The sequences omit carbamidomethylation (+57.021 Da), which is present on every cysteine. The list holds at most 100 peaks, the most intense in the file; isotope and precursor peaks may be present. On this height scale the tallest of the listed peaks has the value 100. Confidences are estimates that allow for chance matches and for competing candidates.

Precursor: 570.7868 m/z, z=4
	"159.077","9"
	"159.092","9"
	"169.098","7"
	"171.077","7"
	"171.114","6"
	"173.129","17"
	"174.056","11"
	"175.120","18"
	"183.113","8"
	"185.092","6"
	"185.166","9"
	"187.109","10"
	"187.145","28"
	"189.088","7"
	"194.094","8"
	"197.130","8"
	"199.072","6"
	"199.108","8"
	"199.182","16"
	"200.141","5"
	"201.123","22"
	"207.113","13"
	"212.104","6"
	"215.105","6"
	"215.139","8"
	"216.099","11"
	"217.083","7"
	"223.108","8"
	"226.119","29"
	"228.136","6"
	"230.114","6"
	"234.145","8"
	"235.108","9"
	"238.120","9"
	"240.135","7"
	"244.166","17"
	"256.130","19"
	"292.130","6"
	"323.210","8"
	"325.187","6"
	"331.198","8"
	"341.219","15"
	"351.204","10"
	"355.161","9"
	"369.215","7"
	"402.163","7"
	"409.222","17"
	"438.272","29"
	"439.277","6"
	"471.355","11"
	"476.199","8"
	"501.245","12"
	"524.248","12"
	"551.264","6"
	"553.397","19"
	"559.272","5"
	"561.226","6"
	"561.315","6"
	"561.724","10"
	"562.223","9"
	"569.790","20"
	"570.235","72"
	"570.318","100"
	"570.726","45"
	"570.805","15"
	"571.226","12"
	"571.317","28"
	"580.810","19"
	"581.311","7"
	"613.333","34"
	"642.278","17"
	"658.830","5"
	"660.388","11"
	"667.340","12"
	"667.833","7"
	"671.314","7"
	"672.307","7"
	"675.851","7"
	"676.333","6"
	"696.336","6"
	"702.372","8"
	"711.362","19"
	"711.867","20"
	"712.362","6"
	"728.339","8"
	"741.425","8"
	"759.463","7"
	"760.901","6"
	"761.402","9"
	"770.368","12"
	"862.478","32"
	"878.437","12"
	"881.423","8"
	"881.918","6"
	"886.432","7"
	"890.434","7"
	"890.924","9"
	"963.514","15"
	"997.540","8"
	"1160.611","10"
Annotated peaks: y2 = 244.166, y3 = 331.198, y6 = 613.333, y7 = 741.425, y9 = 997.540, y10 = 1160.611, y10++ = 580.810, y11++ = 675.851, y12++ = 711.362, y13++ = 760.901, b2 = 159.077, b4 = 402.163, y11-NH3++ = 667.340, imm. W = 159.092, y10++ 13C = 581.311, y12++ 13C = 711.867, y12++ 13C2 = 712.362, y13++ 13C = 761.402
Proposed peptide: ASQDVSTAVAW(+3.99)YQQKPGQSPK (90%)
Monoisotopic mass: 2279.1182 Da
Error: -0.1 ppm
Share of listed intensity explained: 17%
Bond coverage: 11 of 20
Measured neutral mass: 2279.118 Da

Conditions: Digested with trypsin. Instrument used: Q Exactive HF. Fragmentation used: HCD.